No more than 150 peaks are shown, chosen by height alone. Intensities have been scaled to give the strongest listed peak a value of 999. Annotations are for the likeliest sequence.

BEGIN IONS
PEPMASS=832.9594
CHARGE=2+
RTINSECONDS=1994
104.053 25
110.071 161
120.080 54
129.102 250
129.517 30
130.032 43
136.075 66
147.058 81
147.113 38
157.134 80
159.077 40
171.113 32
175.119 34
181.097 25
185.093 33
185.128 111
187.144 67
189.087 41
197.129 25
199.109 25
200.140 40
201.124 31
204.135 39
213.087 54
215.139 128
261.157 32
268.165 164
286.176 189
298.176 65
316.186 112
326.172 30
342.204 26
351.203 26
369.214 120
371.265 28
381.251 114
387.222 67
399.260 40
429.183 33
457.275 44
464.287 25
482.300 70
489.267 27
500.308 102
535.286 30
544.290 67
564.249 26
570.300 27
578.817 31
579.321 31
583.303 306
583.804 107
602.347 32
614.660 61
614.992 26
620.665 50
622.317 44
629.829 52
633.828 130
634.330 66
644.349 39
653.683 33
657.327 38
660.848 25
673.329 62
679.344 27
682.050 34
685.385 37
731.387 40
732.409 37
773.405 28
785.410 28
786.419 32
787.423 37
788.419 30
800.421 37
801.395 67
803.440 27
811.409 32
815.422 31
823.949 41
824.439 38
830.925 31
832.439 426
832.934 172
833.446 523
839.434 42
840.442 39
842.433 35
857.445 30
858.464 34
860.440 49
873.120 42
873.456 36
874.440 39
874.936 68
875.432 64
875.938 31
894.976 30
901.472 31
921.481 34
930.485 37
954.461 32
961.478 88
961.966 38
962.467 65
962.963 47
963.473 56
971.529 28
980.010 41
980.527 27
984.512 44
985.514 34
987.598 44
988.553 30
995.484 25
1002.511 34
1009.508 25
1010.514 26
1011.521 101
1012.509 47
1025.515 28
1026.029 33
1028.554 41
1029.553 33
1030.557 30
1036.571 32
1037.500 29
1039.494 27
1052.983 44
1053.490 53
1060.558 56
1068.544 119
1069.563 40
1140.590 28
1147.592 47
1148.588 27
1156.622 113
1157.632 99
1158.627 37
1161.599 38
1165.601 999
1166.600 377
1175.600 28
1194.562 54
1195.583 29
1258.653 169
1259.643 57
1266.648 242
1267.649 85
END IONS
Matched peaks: 147.113 [y1 +K] | 204.135 [y2 +G] | 544.290 [y5 +GPW] | 673.329 [y6 +E] | 801.395 [y7 +Q] | 1011.521 [y9 +PI] | 1068.544 [y10 +G] | 1165.601 [y11 +P] | 583.303 [y11(2+)] | 1266.648 [y12 +T] | 633.828 [y12(2+)] | 185.128 [b2 +AI] | 286.176 [b3 +T] | 399.260 [b4 +I] | 500.308 [b5 +T] | 129.102 [y1-18] | 1147.592 [y11-18] | 268.165 [b3-18] | 381.251 [b4-18] | 482.300 [b5-18] | 157.134 [a2] | 371.265 [a4] | 823.949 [precursor-18(2+)] | 824.439 [precursor-17(2+)] | 171.113 [internal TP-28] | 181.097 [internal TP-18] | 187.144 [internal IT-28] | 197.129 [internal IT-18] | 199.109 [internal TP] | 215.139 [internal IT] | 298.176 [internal TIT-18] | 316.186 [internal TIT] | 369.214 [internal ITPG] | 622.317 [internal PGPIQE] | 583.804 [y11(2+)+i] | 634.330 [y12(2+)+i] | 1148.588 [y11-18+i] | 1166.600 [y11+i] | 1267.649 [y12+i]
Best candidate: AITITPGPIQEGPWGK (90%)
Modifications: none
Formula: C77H121N19O22
Share of listed intensity explained: 46%
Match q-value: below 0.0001
Precursor neutral mass: 1663.904 Da
Residues the ladder does not order: A1-I2, P8-I9, G12-W14
Probable second peptide in the scan: SAAKVEVDTTVKNTTDKAVIPTVTEEILDGGK, 4+, precursor 833.20. Ions: 159.077 [b2] | 261.157 [y3] | 457.275 [b5] | 489.267 [y5] | 602.347 [y6] | 685.385 [b7] | 860.440 [y8] | 961.478 [y9] | 1002.511 [b10] | 1060.558 [y10] | 1161.599 [y11] | 1258.653 [y12]

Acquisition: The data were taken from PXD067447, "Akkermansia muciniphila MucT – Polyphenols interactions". The sample derives from Akkermansia muciniphila ATCC BAA-835. Proteolysis was carried out with trypsin. For these measurements the instrument was Orbitrap Exploris 480 and fragmentation was done by HCD.